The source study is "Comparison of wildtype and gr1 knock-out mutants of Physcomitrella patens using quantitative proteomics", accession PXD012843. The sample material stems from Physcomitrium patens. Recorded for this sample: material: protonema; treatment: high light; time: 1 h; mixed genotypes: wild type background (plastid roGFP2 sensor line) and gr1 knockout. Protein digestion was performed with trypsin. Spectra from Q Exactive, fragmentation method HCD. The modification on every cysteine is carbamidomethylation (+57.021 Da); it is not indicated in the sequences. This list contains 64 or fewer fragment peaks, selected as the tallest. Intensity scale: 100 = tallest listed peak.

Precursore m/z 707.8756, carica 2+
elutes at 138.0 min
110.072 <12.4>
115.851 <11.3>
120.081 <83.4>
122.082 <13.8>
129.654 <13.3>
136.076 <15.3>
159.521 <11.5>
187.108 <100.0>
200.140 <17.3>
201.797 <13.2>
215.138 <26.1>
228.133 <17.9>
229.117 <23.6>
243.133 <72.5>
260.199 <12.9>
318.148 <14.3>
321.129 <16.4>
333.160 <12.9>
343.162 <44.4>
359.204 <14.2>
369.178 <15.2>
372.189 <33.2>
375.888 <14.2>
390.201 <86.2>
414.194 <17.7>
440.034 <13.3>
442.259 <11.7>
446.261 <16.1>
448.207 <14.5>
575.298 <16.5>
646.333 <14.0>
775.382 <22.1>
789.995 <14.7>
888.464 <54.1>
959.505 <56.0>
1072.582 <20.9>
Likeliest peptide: IDNLALEAEGELK
How sure: 99%
Other possibilities: -
Modifications: none; Elemental formula: C61H103N15O23; Mass error: +1.1 ppm; Share of listed intensity explained: 31%; Bond coverage: 9 of 12; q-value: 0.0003; Protein: Inositol-pentakisphosphate 2-kinase (LOC112287501, A0A2K1LB59); Residues: 394-406; Species: Physcomitrium patens; Measured neutral mass: 1413.737 Da; Stretches of unproven order: I1-D2, G10-E11, L12-K13
Assigned peaks: 229.117 [b2], 260.199 [y2], 343.162 [b3], 414.194 [internal DNLA], 446.261 [y4], 575.298 [y5], 646.333 [y6], 775.382 [y7], 888.464 [y8], 959.505 [y9], 1072.582 [y10]